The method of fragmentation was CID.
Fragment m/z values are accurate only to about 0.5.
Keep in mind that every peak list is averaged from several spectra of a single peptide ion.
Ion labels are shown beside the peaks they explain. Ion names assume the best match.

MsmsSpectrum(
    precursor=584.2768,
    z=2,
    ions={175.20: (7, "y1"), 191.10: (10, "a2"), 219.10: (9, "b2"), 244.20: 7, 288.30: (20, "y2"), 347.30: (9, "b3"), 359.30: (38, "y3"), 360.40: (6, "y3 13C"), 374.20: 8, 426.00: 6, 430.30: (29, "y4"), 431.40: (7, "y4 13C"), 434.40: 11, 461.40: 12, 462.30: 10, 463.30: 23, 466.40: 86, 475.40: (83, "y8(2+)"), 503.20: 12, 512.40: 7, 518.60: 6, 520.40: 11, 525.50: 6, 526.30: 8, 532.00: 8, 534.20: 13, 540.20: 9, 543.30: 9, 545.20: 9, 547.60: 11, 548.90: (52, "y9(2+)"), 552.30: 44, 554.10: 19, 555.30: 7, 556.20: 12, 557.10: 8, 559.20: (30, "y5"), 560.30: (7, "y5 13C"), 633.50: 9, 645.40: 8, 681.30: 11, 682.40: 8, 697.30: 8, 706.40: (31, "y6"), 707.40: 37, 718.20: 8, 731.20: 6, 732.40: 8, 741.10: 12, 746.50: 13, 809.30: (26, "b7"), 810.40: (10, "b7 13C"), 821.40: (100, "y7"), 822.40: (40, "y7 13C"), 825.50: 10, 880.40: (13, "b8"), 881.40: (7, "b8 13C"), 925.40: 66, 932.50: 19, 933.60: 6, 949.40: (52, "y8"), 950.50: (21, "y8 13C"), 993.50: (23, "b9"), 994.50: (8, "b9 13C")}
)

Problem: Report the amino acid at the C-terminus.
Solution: That is arginine (R).

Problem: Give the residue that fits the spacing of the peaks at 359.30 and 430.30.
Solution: The gap amounts to 71.00; the matching residue is alanine (A) at residue mass 71.04.

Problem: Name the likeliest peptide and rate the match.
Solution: AFQDM(ox)EAALR
Match confidence: confident, 99%